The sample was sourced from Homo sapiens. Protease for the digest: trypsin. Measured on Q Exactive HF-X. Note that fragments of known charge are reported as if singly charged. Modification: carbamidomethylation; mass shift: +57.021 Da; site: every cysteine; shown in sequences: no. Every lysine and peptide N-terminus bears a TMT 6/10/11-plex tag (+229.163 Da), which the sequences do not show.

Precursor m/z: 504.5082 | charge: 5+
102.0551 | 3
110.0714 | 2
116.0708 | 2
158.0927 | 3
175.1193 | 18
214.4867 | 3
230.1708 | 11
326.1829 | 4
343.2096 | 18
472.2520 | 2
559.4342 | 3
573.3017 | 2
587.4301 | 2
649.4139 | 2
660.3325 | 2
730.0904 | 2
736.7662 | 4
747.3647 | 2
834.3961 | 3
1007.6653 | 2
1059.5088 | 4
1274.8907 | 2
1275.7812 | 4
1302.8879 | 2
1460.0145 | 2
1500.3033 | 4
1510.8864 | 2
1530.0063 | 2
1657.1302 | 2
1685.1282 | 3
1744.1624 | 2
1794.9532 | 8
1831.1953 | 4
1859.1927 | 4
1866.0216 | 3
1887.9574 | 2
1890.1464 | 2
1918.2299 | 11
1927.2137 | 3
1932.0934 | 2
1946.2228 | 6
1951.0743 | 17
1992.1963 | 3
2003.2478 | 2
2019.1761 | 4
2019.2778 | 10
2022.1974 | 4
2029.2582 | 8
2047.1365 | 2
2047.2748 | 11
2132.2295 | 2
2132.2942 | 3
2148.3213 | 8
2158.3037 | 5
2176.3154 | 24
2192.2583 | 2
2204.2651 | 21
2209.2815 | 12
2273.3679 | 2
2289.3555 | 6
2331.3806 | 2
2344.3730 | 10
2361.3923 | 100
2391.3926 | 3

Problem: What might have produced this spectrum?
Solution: KSAKKPQSSSTEPAR
Confidence: 99%

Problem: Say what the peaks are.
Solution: 2176.3154 is b12; 343.2096 is y3; 175.1193 is y1; 230.1708 is cleaved tag; 2047.2748 is b11; 1918.2299 is a10; 2019.2778 is a11; 2148.3213 is a12; 2029.2582 is b11-H2O; 1946.2228 is b10; 2158.3037 is b12-H2O; 1859.1927 is b9; 1831.1953 is a9; 326.1829 is y3-NH3; 1059.5088 is y10; 1685.1282 is b7; 834.3961 is y8; 559.4342 is a1; 102.0551 is immonium E; 158.0927 is y1-NH3; 1460.0145 is b5; 573.3017 is y5; 660.3325 is y6; 747.3647 is y7; 1932.0934 is y14; 649.4139 is b10+++; 1657.1302 is a7; 2273.3679 is b13; 587.4301 is b1; 472.2520 is y4